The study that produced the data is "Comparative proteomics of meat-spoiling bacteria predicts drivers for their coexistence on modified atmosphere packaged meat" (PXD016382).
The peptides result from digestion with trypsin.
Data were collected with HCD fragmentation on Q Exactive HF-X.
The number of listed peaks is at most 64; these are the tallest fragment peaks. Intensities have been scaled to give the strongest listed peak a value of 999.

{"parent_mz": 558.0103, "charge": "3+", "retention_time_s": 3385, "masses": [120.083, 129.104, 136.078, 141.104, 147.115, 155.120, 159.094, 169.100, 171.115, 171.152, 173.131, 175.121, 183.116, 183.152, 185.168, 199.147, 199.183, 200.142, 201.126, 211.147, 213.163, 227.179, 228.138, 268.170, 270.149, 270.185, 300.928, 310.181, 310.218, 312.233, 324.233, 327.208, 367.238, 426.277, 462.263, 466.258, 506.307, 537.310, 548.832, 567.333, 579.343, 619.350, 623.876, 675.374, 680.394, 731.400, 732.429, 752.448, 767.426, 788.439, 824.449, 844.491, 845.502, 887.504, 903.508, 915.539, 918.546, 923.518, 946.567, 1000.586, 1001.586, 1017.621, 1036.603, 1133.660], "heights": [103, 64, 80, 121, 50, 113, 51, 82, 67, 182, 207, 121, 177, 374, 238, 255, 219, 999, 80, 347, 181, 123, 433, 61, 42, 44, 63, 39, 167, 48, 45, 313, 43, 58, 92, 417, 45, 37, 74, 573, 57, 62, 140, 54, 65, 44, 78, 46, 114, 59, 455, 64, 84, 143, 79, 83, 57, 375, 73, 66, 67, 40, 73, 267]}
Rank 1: NLVVLPIVGSTIPH(cam)R [moderate]
Measured neutral mass: 1671.009 Da
Explained peaks:
  171.15 internal-VV-CO
  175.12 y1
  183.15 internal-LP-CO
  185.17 internal-LV-CO
  199.15 internal-VV
  200.14 a2
  211.15 internal-LP
  213.16 internal-LV
  228.14 b2
  270.19 internal-IVG
  310.18 b3-NH3
  310.22 internal-VLP
  312.23 internal-LVV
  324.23 internal-LPI
  327.21 b3
  367.24 internal-PIVG
  426.28 b4
  462.26 y8 2+
  466.26 y3
  567.33 y10 2+
  579.34 y4
  623.88 y11 2+
  680.39 y5
  767.43 y6
  824.45 y7
  923.52 y8
  1036.60 y9
  1133.66 y10